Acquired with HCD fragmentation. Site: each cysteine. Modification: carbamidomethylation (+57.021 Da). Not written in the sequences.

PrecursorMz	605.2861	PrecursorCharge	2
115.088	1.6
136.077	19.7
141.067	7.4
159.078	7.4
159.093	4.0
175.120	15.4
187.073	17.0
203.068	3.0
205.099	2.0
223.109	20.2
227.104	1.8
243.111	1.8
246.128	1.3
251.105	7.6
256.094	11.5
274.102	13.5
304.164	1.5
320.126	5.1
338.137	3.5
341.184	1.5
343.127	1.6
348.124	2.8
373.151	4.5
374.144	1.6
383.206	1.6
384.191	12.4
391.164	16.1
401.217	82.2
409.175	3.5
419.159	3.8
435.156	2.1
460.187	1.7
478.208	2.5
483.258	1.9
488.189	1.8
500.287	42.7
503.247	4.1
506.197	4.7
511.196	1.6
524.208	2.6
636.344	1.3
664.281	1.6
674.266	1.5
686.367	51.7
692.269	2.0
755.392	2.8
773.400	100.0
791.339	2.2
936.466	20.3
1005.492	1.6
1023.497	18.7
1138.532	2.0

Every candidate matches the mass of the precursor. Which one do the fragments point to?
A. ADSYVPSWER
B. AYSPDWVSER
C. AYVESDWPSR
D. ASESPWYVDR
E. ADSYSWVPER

ADSYSWVPER, listed as E.

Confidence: 99%
Fragment assignments:
773.400	y6
401.217	y3
686.367	y5
500.287	y4
936.466	y7
223.109	internal SY-CO
136.077	immonium Y
1023.497	y8
187.073	b2
175.120	y1
274.102	b3
384.191	y3-NH3
256.094	b3-H2O
251.105	internal SY
159.078	a2
320.126	internal SYS-H2O
506.197	b5-H2O
503.247	y8-H2O²⁺
159.093	immonium W
419.159	b4-H2O
338.137	internal SYS
203.068	internal DS
755.392	y6-H2O
524.208	b5
791.339	b7-H2O
692.269	b6-H2O
1138.532	y9
483.258	y4-NH3
227.104	internal PE
383.206	y3-H2O
1005.492	y8-H2O
304.164	y2